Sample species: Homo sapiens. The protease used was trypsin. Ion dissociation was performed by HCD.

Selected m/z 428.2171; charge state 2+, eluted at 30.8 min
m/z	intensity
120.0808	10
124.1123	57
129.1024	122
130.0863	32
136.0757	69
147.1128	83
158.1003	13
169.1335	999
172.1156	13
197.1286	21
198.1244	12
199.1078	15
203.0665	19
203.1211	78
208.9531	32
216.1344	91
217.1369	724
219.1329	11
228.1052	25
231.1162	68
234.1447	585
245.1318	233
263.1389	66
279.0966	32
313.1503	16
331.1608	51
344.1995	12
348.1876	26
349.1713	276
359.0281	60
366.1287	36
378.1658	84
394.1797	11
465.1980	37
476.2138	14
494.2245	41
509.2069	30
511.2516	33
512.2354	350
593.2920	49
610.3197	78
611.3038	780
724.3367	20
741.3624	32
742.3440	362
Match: LMVYN(+0.98)SK
Assignment confidence: secure, 99%
Theoretical neutral mass: 854.4208 Da
Mass error: -1.3 ppm
Precursor neutral mass: 854.420 Da
Stretches of unproven order: none
Fragment ions: 129.1024 = y_1-H2O, 130.0863 = y_1-NH3, 136.0757 = imm. Y, 147.1128 = y_1, 203.0665 = internal-N(+0.98)S, 203.1211 = internal-MV-CO, 216.1344 = y_2-H2O, 217.1369 = a_2, 231.1162 = internal-MV, 234.1447 = y_2, 245.1318 = b_2, 263.1389 = internal-VY, 279.0966 = internal-YN(+0.98), 331.1608 = y_3-H2O, 344.1995 = b_3, 349.1713 = y_3, 366.1287 = internal-YN(+0.98)S, 378.1658 = internal-VYN(+0.98), 394.1797 = internal-MVY, 465.1980 = internal-VYN(+0.98)S, 494.2245 = y_4-H2O, 509.2069 = internal-MVYN(+0.98), 512.2354 = y_4, 593.2920 = y_5-H2O, 611.3038 = y_5, 724.3367 = y_6-H2O, 742.3440 = y_6